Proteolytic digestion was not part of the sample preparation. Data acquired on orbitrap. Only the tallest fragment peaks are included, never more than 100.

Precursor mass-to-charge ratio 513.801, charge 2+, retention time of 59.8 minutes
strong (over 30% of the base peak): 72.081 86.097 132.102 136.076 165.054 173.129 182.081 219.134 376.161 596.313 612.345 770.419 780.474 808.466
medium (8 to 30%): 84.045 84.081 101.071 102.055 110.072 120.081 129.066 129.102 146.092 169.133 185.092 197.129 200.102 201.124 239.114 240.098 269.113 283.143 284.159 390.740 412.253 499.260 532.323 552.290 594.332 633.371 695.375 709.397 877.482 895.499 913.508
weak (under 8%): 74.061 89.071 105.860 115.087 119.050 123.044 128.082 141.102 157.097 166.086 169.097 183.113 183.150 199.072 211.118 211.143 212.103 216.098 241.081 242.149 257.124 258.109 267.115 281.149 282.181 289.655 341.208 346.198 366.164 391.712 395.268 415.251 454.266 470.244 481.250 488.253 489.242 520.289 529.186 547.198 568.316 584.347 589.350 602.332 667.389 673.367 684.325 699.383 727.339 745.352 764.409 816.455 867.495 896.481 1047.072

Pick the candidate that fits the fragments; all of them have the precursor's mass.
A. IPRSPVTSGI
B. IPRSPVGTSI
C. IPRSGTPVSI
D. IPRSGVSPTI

The answer is C, IPRSGTPVSI. Per candidate, the matched b and y ions number 5 for A, 7 for B, 10 for C and 5 for D.

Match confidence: secure, 99%
Ion assignments:
| m/z | ion |
|---|---|
| 72.081 | imm V |
| 74.061 | imm T |
| 86.097 | imm L/I |
| 132.102 | y1 |
| 183.150 | a2 |
| 201.124 | y2-H2O |
| 211.143 | b2 |
| 219.134 | y2 |
| 284.159 | int PVS |
| 346.198 | b7-H2O++ |
| 415.251 | y4 |
| 499.260 | int PRSGT |
| 584.347 | a6 |
| 594.332 | b6-H2O |
| 596.313 | int PRSGTP |
| 612.345 | b6 |
| 709.397 | b7 |
| 780.474 | a8 |
| 808.466 | b8 |
| 816.455 | y8 |
| 877.482 | b9-H2O |
| 895.499 | b9 |
| 896.481 | y9-NH3 |
| 913.508 | y9 |
Probable second peptide in the scan: QQPALIHGY, charge 2, m/z 513.77; its peaks: y1 182.081, b2 257.124, y3 376.161, y4 489.242, y5 602.332, y6 673.367, y7 770.419